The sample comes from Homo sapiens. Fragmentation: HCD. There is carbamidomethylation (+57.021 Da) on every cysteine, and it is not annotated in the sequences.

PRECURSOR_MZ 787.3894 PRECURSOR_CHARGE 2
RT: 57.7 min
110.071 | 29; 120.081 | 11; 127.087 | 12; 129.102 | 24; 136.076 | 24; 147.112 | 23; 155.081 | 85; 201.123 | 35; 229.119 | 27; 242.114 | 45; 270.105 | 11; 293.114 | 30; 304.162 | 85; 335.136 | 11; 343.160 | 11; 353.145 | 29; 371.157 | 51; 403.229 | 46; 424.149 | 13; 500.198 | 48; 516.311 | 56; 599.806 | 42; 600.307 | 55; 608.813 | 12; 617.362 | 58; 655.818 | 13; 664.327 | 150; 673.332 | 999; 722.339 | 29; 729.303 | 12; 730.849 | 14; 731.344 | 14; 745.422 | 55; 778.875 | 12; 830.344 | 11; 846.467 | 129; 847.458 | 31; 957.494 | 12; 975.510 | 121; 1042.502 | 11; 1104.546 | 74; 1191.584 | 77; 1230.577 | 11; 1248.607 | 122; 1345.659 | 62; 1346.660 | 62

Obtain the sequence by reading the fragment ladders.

With m/z 787.3894 and charge 2+, the precursor has a neutral mass of 1572.764 Da.

Here is the y series, read from the C-terminus and starting from water plus a proton (19.018):
y2 304.162: +285.144 = a gap that may be E + R, or V + W (this step gives no order)
y3 403.229: +99.067 = V
y4 516.311: +113.082 = L/I
y5 617.362: +101.051 = T
y6 745.422: +128.060 = Q
y7 846.467: +101.045 = T
y8 975.510: +129.043 = E
y9 1104.546: +129.036 = E
y10 1191.584: +87.038 = S
y11 1248.607: +57.023 = G
y12 1345.659: +97.052 = P
Spacing between the final y ion and MH+: 228.11 = a gap that may be D + L/I, or E + V, or M + P (this step gives no order)

Together the steps give {228.11}PGSEETQTLV{285.144}, with each open stretch written as its mass. I and L are not distinguished.

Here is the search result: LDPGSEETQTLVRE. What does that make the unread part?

228.11: LD, 228.111 by calculation
285.144: RE, 285.144 by calculation
Its calculated mass is 1572.763 Da, and the precursor gives 1572.764.

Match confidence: 0.99
Labelled peaks: 127.09 [internal PG-28] | 155.08 [internal PG] | 201.12 [a2] | 229.12 [b2] | 242.11 [internal PGS] | 304.16 [y2] | 371.16 [internal PGSE] | 403.23 [y3] | 500.20 [internal PGSEE] | 516.31 [y4] | 617.36 [y5] | 664.33 [y12-18^2+] | 673.33 [y12^2+] | 722.34 [y13-17^2+] | 730.85 [y13^2+] | 731.34 [y13^2+ 13C] | 745.42 [y6] | 778.88 [p-17^2+] | 846.47 [y7] | 957.49 [y8-18] | 975.51 [y8] | 1104.55 [y9] | 1191.58 [y10] | 1248.61 [y11] | 1345.66 [y12] | 1346.66 [y12 13C]